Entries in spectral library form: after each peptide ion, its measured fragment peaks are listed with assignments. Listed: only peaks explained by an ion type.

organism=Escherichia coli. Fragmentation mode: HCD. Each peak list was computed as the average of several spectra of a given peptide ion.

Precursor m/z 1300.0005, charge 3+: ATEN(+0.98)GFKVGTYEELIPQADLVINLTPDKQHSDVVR
297.157;10 <PQA internal>, 373.256;20 <y3+>, 412.182;27 <PQAD internal>
575.315;9 <y5+>, 590.808;19 <y10++>, 621.252;7 <b6+>
624.341;20 <PQADLV internal>, 641.331;15 <y11++>, 712.375;13 <y6+>
714.318;8 <b13++>, 749.347;13 <b7+>, 754.896;13 <y13++>
811.438;15 <y14++>, 830.405;12 <b8-H2O+>, 840.432;10 <y7+>
848.417;38 <b8+>, 860.966;7 <y15++>, 917.514;15 <y16++>
968.531;25 <y8+>, 1006.484;8 <b10+>, 1114.588;17 <y20-NH3++>
1123.103;85 <y20++>, 1179.651;10 <y21++>, 1199.627;8 <y32+++>
1199.963;20 <y32+++ M+1>, 1243.638;8 <b23-H2O++>, 1281.658;43 <y11+>
1294.007;17 <precursor-H2O+++>, 1294.332;53 <precursor-NH3+++>, 1350.685;12 <b25-H2O++>
1394.739;19 <y12+>, 1427.632;12 <b13+>, 1446.765;7 <y25++>
1508.781;41 <y13+>, 1525.795;36 <y27++>, 1540.722;22 <b14+>
1575.331;16 <y28++>, 1621.870;36 <y14+>, 1635.797;13 <b15-H2O+>
1653.807;100 <b15+>, 1720.940;13 <y15+>, 2245.209;25 <y20+>
Confidence: 99%

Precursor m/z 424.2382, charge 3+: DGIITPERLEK
88.040;14 <a1+>, 102.055;14 <Imm-E>, 129.102;35 <y1-H2O+>
130.086;24 <y1-NH3+>, 145.061;17 <a2+>, 147.113;36 <y1+>
155.045;4 <b2-H2O+>, 173.055;19 <b2+>, 258.145;16 <a3+>
286.140;12 <b3+>, 377.215;9 <y6-H2O++>, 383.204;4 <PER internal>
386.221;100 <y6++>, 427.740;5 <y7-H2O++>, 436.745;40 <y7++>
493.285;11 <y8++>, 545.337;5 <y4+>, 625.327;12 <PERLE internal>
674.380;9 <y5+>, 771.435;76 <y6+>, 872.476;9 <y7+>
Confidence: 99%

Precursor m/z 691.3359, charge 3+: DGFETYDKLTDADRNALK
147.113;84 <y1+>, 173.055;39 <b2+>, 260.197;28 <y2+>
292.130;24 <a3+>, 320.124;79 <b3+>, 394.224;52 <y7++>
601.377;53 <y5+>, 622.850;63 <y11++>, 680.362;54 <y12++>
761.896;53 <y13++>, 787.438;49 <y7+>, 812.417;83 <y14++>
812.920;100 <y14++ M+1>, 867.938;47 <y15-H2O++>, 876.939;63 <y15++>
902.467;31 <y8+>, 1003.515;61 <y9+>, 1116.599;41 <y10+>
Confidence: 99%

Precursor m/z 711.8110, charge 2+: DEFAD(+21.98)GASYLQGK
101.071;15 <Imm-Q>, 102.055;13 <Imm-E>, 120.081;100 <Imm-F>
129.102;34 <y1-H2O+>, 130.086;20 <y1-NH3+>, 136.076;27 <Imm-Y>
147.113;26 <y1+>, 158.092;4 <QG-CO internal>, 186.088;5 <QG internal>
186.124;10 <y2-H2O+>, 187.108;7 <y2-NH3+>, 191.118;11 <FA-CO internal>
204.135;44 <y2+>, 216.098;7 <GAS internal>, 217.082;74 <a2+>
219.113;7 <FA internal>, 242.150;4 <LQ internal>, 245.077;84 <b2+>
314.183;13 <y3-H2O+>, 315.166;23 <y3-NH3+>, 332.193;8 <y3+>
392.145;11 <b3+>, 589.776;5 <y11++>, 600.190;9 <b5+>
787.292;5 <a8+>, 797.278;4 <b8-H2O+>, 815.277;10 <b8+>
942.434;5 <y9-H2O+>, 943.415;7 <y9-NH3+>, 950.350;22 <a9+>
960.442;33 <y9+>, 978.344;15 <b9+>, 1013.467;5 <y10-H2O+>
1014.453;8 <y10-NH3+>, 1031.477;38 <y10+>, 1063.430;28 <a10+>
1091.432;7 <b10+>, 1161.525;4 <y11-NH3+>, 1178.548;18 <y11+>
1191.493;13 <a11+>, 1219.493;5 <b11+>
Confidence: 99%

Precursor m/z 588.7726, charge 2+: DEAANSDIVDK
84.045;10 <Imm-E-H2O>, 84.081;9 <Imm-K-NH3>, 86.097;9 <Imm-L/I>
87.056;3 <Imm-N>, 88.040;9 <a1+>, 102.055;9 <Imm-E>
115.087;10 <AA-CO internal>, 129.102;12 <y1-H2O+>, 130.086;7 <y1-NH3+>
143.081;5 <AA internal>, 147.113;20 <y1+>, 201.123;12 <DI-CO internal>
202.082;6 <NS internal>, 217.082;87 <a2+>, 229.118;14 <DI internal>
244.129;4 <y2-H2O+>, 245.077;100 <b2+>, 257.124;2 <AAN internal>
262.139;40 <y2+>, 298.103;4 <b3-H2O+>, 316.114;32 <b3+>
316.148;4 <SDI internal>, 317.109;7 <NSD internal>, 361.208;31 <y3+>
387.150;4 <b4+>, 388.146;4 <ANSD internal>, 430.193;6 <NSDI internal>
474.292;11 <y4+>, 676.351;10 <y6+>, 773.367;4 <y7-NH3+>
790.393;21 <y7+>, 844.403;2 <y8-NH3+>, 861.430;19 <y8+>
932.466;18 <y9+>
Confidence: 99%